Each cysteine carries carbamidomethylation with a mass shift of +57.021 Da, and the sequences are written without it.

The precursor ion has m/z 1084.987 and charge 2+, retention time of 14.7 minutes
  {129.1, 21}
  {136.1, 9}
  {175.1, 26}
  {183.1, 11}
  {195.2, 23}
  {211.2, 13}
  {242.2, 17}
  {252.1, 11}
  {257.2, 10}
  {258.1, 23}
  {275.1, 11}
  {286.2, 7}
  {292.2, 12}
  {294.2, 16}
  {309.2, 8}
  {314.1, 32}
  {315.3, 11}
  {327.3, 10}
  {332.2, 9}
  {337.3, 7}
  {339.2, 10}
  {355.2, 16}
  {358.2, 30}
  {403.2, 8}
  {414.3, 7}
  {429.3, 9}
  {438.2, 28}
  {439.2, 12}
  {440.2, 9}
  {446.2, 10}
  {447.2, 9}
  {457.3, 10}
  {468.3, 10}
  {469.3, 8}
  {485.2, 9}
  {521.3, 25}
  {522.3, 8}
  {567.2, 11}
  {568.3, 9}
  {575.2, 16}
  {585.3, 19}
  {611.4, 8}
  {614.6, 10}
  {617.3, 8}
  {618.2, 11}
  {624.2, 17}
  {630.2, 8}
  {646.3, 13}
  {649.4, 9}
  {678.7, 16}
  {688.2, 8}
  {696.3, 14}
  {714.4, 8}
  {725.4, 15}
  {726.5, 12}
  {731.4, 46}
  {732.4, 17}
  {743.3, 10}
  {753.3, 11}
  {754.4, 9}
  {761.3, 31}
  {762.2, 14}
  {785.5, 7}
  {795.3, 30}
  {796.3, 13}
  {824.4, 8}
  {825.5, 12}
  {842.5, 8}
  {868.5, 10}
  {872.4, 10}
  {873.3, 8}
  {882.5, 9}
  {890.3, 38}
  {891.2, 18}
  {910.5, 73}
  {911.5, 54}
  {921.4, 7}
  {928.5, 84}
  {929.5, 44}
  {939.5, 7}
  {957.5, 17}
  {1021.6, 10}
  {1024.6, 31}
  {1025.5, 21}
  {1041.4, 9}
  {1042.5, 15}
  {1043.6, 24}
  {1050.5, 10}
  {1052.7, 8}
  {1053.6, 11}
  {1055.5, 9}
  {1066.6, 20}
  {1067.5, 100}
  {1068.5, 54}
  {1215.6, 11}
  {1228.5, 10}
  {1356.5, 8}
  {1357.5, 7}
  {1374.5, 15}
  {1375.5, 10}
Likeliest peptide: HGHNEADEPSATQPLM[Oxidation]YQK 0.99
Formula: C91H137N27O33S; Calculated mass: 2167.9593 Da; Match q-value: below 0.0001; Species: Escherichia coli; Observed mass: 2167.959 Da
Labelled peaks: y16-H2O++ 910.5, b8 890.3, b3-H2O 314.1, b7 761.3, y8 1024.6, y6 795.3, y3 438.2, b2 195.2, y2-NH3 258.1, y1-H2O 129.1, y8 13C 1025.5, y4 585.3, b8 13C 891.2, b5 575.2, b13 1374.5, b7 13C 762.2, y6 13C 796.3, b6 646.3, y3 13C 439.2, y2 275.1, y4-H2O 567.2, a6 618.2, y2-H2O 257.2, b7-H2O 743.3, b8-H2O 872.4, b12-H2O 1228.5, b13 13C 1375.5, b4 446.2, immonium Y 136.1, b3 332.2, b13-H2O 1356.5

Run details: The sample was prepared from Escherichia coli. Recorded for this sample: material: cell pellet; medium: Mueller-Hinton II broth; time: overnight culture. For digestion, trypsin was used. Recorded with HCD fragmentation (instrument: Orbitrap Fusion Lumos). Low-resolution MS/MS; allow 0.5 m/z on fragment masses.